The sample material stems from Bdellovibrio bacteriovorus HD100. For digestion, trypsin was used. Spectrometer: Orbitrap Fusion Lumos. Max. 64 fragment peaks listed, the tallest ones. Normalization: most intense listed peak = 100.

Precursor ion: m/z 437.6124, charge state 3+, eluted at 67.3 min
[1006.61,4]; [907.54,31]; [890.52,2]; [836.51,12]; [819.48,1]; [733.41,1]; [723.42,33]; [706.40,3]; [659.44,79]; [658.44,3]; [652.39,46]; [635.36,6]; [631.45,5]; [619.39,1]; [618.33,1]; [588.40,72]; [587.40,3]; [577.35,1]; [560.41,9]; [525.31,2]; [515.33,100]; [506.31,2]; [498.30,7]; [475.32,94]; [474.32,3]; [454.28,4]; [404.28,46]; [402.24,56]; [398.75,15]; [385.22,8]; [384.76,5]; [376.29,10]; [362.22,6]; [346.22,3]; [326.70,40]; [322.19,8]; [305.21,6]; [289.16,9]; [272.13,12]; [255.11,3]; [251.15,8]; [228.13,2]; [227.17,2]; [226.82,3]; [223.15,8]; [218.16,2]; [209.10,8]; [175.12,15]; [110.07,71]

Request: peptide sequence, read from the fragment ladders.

Neutral mass 1309.815 Da (precursor m/z 437.6124, 3+).

y ladder, starting at 19.018 for water plus a proton, read from the C-terminus:
y1 175.12: +156.10 = R
y2 289.16: +114.04 = N
y3 402.24: +113.08 = L/I
y4 515.33: +113.09 = L/I
y5 652.39: +137.06 = H
y6 723.42: +71.03 = A
y7 836.51: +113.09 = L/I
y8 907.54: +71.03 = A
Beyond the last y ion, up to the whole peptide (MH+): 403.28 = V with the terminal +304.21

b series from the N-terminal end, starting value H+ (1.007):
b1 404.28: +403.27 = V with the terminal +304.21
b2 475.32: +71.04 = A
b3 588.40: +113.08 = L/I
b4 659.44: +71.04 = A

The peptide comes out as [+304.2071]-VALAHLLNR, calculated mass 1309.815 Da. Telling L from I takes more than these masses.

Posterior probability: 99%
Labelled peaks:
175.12,y(1)
289.16,y(2)
402.24,y(3)
515.33,y(4)
652.39,y(5)
326.70,y(5)++
723.42,y(6)
362.22,y(6)++
836.51,y(7)
907.54,y(8)
454.28,y(8)++
404.28,b(1)
475.32,b(2)
588.40,b(3)
659.44,b(4)
398.75,b(5)++
272.13,y(2)-NH3
385.22,y(3)-NH3
498.30,y(4)-NH3
635.36,y(5)-NH3
706.40,y(6)-NH3
819.48,y(7)-NH3
890.52,y(8)-NH3
376.29,a(1)
560.41,a(3)
631.45,a(4)
209.10,int(AH)
223.15,int(HL-CO)
227.17,int(LL)
228.13,int(LN)
251.15,int(HL)
322.19,int(LAH)
110.07,Imm-H
305.21,cleaved tag